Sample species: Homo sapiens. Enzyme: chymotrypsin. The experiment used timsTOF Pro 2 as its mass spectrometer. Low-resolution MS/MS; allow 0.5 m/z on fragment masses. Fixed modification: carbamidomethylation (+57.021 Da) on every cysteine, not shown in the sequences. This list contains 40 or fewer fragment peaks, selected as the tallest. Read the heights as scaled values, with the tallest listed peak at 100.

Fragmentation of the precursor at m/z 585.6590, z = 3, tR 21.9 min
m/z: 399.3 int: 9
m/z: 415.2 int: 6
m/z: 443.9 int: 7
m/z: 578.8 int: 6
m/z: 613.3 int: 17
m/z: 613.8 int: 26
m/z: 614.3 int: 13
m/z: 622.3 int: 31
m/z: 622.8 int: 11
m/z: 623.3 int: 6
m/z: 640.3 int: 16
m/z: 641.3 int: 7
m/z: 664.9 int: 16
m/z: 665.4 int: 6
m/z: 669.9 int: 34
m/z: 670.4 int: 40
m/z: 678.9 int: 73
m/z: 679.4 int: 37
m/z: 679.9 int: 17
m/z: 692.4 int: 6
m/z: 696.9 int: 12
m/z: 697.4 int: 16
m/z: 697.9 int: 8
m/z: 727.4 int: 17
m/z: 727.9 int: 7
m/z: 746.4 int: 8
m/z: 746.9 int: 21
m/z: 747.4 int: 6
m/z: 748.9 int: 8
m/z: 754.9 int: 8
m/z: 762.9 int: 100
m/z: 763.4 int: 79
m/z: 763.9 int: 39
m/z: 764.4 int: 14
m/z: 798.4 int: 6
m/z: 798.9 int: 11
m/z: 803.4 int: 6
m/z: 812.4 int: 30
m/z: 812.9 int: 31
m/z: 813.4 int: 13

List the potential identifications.
VRHALDAHQQSIPAVL 0.99

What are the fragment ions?
y4+ = 399.3, b10++ = 578.8, b11-H2O++ = 613.3, b11++ = 622.3, b12-H2O++ = 669.9, b12++ = 678.9, b6+ = 692.4, y7+ or b13++ = 727.4, b7-NH3+ = 746.4, b14++ = 762.9, b7+ = 763.4, b15-H2O++ = 803.4, b15++ = 812.4

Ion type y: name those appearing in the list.
y4.

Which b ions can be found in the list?
b6, b7, b10, b11, b12, b14 and b15.